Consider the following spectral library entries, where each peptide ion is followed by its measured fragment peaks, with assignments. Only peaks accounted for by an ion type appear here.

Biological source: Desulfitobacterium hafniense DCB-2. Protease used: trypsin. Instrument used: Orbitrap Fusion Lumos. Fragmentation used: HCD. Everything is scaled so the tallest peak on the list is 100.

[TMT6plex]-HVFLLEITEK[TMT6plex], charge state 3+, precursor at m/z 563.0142
- (102.055,5) imm(E)
- (110.072,1) imm(H)
- (120.081,21) imm(F)
- (187.145,4) internal IT-CO
- (197.129,5) internal IT-H2O
- (199.181,4) internal LL-CO
- (203.104,4) internal TE-CO
- (215.140,13) internal IT
- (225.125,1) internal LE-H2O
- (227.177,4) internal LL
- (230.171,27) tag ion
- (231.099,2) internal TE
- (233.166,2) internal FL-CO
- (233.654,5) b2²⁺
- (243.135,11) internal LE
- (244.159,2) y2-H2O²⁺
- (261.161,2) internal FL
- (303.688,2) y3²⁺
- (307.188,29) b3²⁺
- (339.236,5) a1
- (356.220,2) internal LLE
- (359.251,1) y1-NH3
- (363.731,28) b4²⁺
- (367.231,40) b1
- (376.278,51) y1
- (420.273,5) b5²⁺
- (438.305,6) a2
- (466.300,66) b2
- (484.795,4) b6²⁺
- (487.311,7) y2-H2O
- (505.321,52) y2
- (585.374,7) a3
- (588.359,5) y3-H2O
- (606.369,100) y3
- (613.370,94) b3
- (698.459,10) a4
- (701.443,3) y4-H2O
- (719.454,31) y4
- (726.454,78) b4
- (811.544,3) a5
- (830.486,8) y5-H2O
- (839.539,23) b5
- (848.497,19) y5
- (940.586,3) a6
- (961.581,5) y6
- (968.581,26) b6
Est. probability: 99%

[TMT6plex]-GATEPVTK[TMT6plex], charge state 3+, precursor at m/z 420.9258
- (102.056,9) imm(E)
- (169.135,22) internal PV-CO
- (197.130,3) internal PV
- (201.124,1) internal VT
- (227.104,1) internal EP
- (230.171,22) tag ion
- (259.198,2) a1
- (287.193,9) b1
- (298.177,1) internal PVT
- (328.223,2) y4-H2O²⁺
- (330.236,12) a2
- (358.231,25) b2
- (376.278,29) y1
- (415.253,14) precursor-NH3³⁺
- (431.284,15) a3
- (441.269,23) b3-H2O
- (459.279,40) b3
- (459.317,2) y2-H2O
- (477.326,100) y2
- (558.384,5) y3-H2O
- (560.327,38) a4
- (570.312,7) b4-H2O
- (576.395,19) y3
- (588.322,98) b4
- (655.436,1) y4-H2O
- (673.447,7) y4
- (685.375,3) b5
Est. probability: 99%

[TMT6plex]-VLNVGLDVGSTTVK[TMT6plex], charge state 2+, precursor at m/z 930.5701
- (230.171,100) tag ion
- (301.245,33) a1
- (329.240,40) b1
- (376.278,57) y1
- (442.325,35) b2
- (475.347,12) y2
- (556.369,60) b3
- (576.395,11) y3
- (655.436,18) b4
- (712.458,17) b5
- (821.498,18) y6
- (920.565,15) y7
- (921.569,24) precursor-H2O²⁺
- (922.555,9) b7-H2O
- (940.572,33) b7
- (1035.590,9) y8
- (1205.701,12) y10
- (1206.703,17) y10 isotope
Est. probability: 99%

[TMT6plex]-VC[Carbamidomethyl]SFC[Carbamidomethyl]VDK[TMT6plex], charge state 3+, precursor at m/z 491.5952
- (120.081,67) imm(F)
- (133.044,37) imm(C(cam))
- (230.171,42) tag ion
- (232.113,15) internal C[Carbamidomethyl]V-CO
- (260.108,1) internal C[Carbamidomethyl]V
- (301.245,11) a1
- (329.241,29) b1
- (359.251,1) y1-NH3
- (375.136,1) internal C[Carbamidomethyl]VD
- (376.278,73) y1
- (449.241,2) y5²⁺
- (461.277,7) a2
- (473.295,2) y2-H2O
- (489.273,52) b2
- (548.310,33) a3
- (558.294,27) b3-H2O
- (572.364,1) y3-H2O
- (576.305,100) b3
- (590.375,50) y3
- (695.379,36) a4
- (705.364,7) b4-H2O
- (723.374,37) b4
- (733.381,2) y4-NH3
- (750.407,21) y4
- (855.411,14) a5
- (883.406,10) b5
Est. probability: 99%

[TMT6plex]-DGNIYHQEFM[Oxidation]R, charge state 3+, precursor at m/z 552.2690
- (101.071,1) imm(Q)
- (110.072,52) imm(H)
- (112.088,2) imm(R-NH3)
- (120.081,4) imm(F)
- (136.076,52) imm(Y)
- (157.109,2) y1-H2O
- (158.093,5) y1-NH3
- (172.072,1) internal GN
- (175.120,13) y1
- (230.115,1) internal QE-CO
- (230.171,6) tag ion
- (240.099,1) internal QE-H2O
- (258.110,3) internal QE
- (258.157,4) y2-CH4SO
- (266.126,8) internal HQ
- (273.136,3) internal YH-CO
- (301.131,4) internal YH
- (345.199,5) b1
- (377.159,2) internal HQE-H2O
- (395.169,3) internal HQE
- (400.198,11) y6-CH4SO²⁺
- (402.221,9) b2
- (405.179,2) internal QEF
- (405.227,11) y3-CH4SO
- (432.197,3) y6²⁺
- (465.240,6) b6²⁺
- (469.225,2) y3
- (488.269,15) a3
- (516.264,100) b3
- (529.270,8) b7²⁺
- (530.936,3) precursor-CH4SO³⁺
- (534.270,20) y4-CH4SO
- (542.238,2) internal HQEF
- (585.279,1) b8-NH3²⁺
- (593.791,6) b8²⁺
- (594.292,7) b8²⁺ isotope
- (598.268,3) y4
- (601.354,40) a4
- (627.292,1) y9²⁺
- (629.349,60) b4
- (662.329,46) y5-CH4SO
- (708.317,1) y5-H2O
- (726.327,6) y5
- (764.418,14) a5
- (792.413,40) b5
- (799.388,37) y6-CH4SO
- (863.386,3) y6
- (901.477,1) a6
- (929.473,4) b6
- (962.452,10) y7-CH4SO
Est. probability: 99%

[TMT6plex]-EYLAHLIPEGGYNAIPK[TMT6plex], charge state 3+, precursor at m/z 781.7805
- (110.072,37) imm(H)
- (136.076,3) imm(Y)
- (186.088,1) internal NA
- (199.109,4) internal PE-CO
- (223.156,1) internal HL-CO
- (227.104,6) internal PE
- (230.171,10) tag ion
- (251.152,1) internal HL
- (278.115,3) internal YN
- (284.126,4) internal PEG
- (331.220,1) a1
- (335.137,1) internal GYN
- (341.148,5) internal PEGG
- (349.153,2) internal YNA
- (359.215,6) b1
- (376.278,10) y1
- (392.159,1) internal GGYN
- (406.175,1) internal GYNA
- (422.234,35) b5²⁺
- (473.332,88) y2
- (478.777,7) b6²⁺
- (494.285,2) a2
- (504.212,3) internal PEGGY
- (522.280,14) b2
- (535.320,1) b7²⁺
- (586.417,7) y3
- (607.370,4) a3
- (618.256,5) internal PEGGYN
- (635.365,29) b3
- (657.454,4) y4
- (678.407,4) a4
- (706.402,100) b4
- (771.498,3) y5
- (815.467,10) a5
- (843.462,30) b5
- (928.552,3) a6
- (956.547,14) b6
- (1041.636,1) a7
- (1048.606,2) y8
- (1069.631,7) b7
- (1274.703,4) y10
Est. probability: 99%